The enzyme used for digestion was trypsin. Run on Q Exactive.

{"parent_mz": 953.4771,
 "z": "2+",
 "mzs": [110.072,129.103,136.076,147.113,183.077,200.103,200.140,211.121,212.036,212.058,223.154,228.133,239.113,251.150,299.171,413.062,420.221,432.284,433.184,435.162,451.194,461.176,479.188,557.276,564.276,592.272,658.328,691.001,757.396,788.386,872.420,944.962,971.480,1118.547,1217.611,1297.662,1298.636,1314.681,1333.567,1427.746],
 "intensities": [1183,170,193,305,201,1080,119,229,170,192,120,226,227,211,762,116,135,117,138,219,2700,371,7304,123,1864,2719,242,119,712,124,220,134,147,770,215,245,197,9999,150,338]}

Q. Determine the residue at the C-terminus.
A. Residue: arginine (R).

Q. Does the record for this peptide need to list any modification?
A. Yes, the peptide is modified: cyclisation to pyroglutamate on the N-terminus.

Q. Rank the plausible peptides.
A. [-17.0265]-QETHLPVFVDVTHSTGR (almost certain, 99%)

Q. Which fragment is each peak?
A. immonium H 110.07, TH-CO internal 211.12, HL-CO internal 223.15, TH internal 239.11, HL internal 251.15, y4 420.22, a4 451.19, b4-H2O 461.18, b4 479.19, y5 557.28, a5 564.28, b5 592.27, y6 658.33, y7 757.40, b7 788.39, y8 872.42, precursor-NH3++ 944.96, y9 971.48, y10 1118.55, y11 1217.61, y12-NH3 1297.66, y12 1314.68, y13 1427.75